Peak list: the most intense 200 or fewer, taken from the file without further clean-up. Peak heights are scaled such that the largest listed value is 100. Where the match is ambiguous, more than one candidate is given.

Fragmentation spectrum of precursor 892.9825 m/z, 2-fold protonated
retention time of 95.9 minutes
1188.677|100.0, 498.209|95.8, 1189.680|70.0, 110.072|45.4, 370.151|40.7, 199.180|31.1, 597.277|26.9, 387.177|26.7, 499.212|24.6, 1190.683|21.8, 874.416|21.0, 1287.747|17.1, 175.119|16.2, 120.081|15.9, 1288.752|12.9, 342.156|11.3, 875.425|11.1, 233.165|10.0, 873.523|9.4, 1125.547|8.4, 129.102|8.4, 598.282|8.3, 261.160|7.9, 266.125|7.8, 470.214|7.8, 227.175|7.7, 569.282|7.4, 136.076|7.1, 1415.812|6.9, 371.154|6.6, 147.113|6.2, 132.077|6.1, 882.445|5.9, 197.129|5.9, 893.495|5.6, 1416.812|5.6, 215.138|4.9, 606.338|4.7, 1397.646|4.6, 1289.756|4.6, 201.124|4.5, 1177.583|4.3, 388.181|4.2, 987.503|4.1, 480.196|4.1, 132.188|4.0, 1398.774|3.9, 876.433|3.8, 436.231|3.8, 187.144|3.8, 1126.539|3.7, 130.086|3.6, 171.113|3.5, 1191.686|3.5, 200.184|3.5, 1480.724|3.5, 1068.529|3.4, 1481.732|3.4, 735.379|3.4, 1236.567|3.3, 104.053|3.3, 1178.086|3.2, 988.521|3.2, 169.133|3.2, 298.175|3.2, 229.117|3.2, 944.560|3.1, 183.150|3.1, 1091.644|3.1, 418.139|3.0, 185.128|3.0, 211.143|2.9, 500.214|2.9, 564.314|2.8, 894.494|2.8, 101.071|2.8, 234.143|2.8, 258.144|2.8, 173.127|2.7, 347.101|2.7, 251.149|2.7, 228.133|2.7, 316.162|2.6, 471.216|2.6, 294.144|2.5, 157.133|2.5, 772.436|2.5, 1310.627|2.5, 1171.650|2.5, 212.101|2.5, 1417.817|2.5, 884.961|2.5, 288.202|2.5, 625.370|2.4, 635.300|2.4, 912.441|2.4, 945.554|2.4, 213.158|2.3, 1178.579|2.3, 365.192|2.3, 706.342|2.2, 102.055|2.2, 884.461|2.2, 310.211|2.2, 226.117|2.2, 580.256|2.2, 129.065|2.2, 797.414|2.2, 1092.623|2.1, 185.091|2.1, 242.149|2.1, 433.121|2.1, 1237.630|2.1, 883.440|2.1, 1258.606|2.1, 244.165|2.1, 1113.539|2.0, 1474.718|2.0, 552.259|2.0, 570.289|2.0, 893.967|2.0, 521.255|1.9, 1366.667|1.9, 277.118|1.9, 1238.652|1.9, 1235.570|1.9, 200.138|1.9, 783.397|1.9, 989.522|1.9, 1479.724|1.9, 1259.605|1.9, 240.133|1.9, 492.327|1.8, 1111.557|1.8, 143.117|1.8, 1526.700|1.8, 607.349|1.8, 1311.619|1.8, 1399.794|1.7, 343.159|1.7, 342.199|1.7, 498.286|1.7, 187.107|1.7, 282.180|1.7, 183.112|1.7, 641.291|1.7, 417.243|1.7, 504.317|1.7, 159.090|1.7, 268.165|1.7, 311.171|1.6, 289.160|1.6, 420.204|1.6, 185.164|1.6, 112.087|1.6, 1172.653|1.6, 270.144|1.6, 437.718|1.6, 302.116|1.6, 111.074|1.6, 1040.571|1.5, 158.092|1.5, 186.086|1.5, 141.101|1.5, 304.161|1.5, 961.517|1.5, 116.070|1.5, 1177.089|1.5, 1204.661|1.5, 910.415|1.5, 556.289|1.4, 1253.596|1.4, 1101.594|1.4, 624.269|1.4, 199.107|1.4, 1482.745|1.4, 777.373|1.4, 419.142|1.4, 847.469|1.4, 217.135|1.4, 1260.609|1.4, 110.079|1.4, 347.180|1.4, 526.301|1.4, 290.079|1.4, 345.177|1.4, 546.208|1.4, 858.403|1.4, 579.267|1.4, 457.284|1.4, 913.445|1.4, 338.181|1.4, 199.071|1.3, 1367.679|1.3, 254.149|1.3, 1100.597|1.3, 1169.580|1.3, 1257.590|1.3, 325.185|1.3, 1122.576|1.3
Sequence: [+27.9949]-GFHQVPFAPIVFIER
Reliability: 0.80
Peak assignments: 1188.677 y(10); 498.209 b(4); 1189.680 y(10) iso1; 110.072 immonium H; 370.151 b(3); 597.277 b(5); 499.212 b(4) iso1; 1190.683 y(10) iso2; 1287.747 y(11); 175.119 y(1); 120.081 immonium F; 1288.752 y(11) iso1; 342.156 a(3); 233.165 FI-CO internal; 873.523 y(7); 598.282 b(5) iso1; 261.160 FI internal; 266.125 HQ internal; 470.214 a(4); 569.282 a(5); 1415.812 y(12); 371.154 b(3) iso1; 197.129 VP internal; 1416.812 y(12) iso1; 1289.756 y(11) iso2; 480.196 b(4)-H2O; 1398.774 y(12)-NH3; 1191.686 y(10) iso3; 169.133 VP-CO internal; 944.560 y(8); 183.150 PI-CO internal; 211.143 PI internal; 500.214 b(4) iso2; 564.314 y(4); 101.071 immonium Q; 228.133 QV internal; 471.216 a(4) iso1; 1171.650 y(10)-NH3; 1417.817 y(12) iso2; 884.961 precursor-NH3++ iso1; 625.370 PFAPIV internal; 912.441 b(8); 213.158 IV internal; 365.192 HQV internal; 102.055 immonium E; 884.461 precursor-NH3++; 310.211 PIV internal; 580.256 b(5)-NH3; 797.414 b(14)-NH3++; 570.289 a(5) iso1; 200.138 QV-CO internal; 343.159 a(3) iso1; 282.180 API internal; 417.243 y(3); 185.164 IV-CO internal; 112.087 immonium R-NH3; 1172.653 y(10)-NH3 iso1; 111.074 immonium H iso1; 158.092 y(1)-NH3; 304.161 y(2); 526.301 PFAPI internal; 579.267 b(5)-H2O; 457.284 PIVF internal; 913.445 b(8) iso1; 325.185 QVP internal; 1122.576 b(10)

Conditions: Organism: Homo sapiens. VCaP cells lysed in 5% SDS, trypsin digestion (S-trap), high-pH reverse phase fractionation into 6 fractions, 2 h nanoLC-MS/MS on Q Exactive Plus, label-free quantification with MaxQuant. Recorded for this sample: strain: VCaP; material: prostate cancer cell line. The digesting enzyme was trypsin. Mass spectrometer: Q Exactive Plus. Fragmentation method: HCD.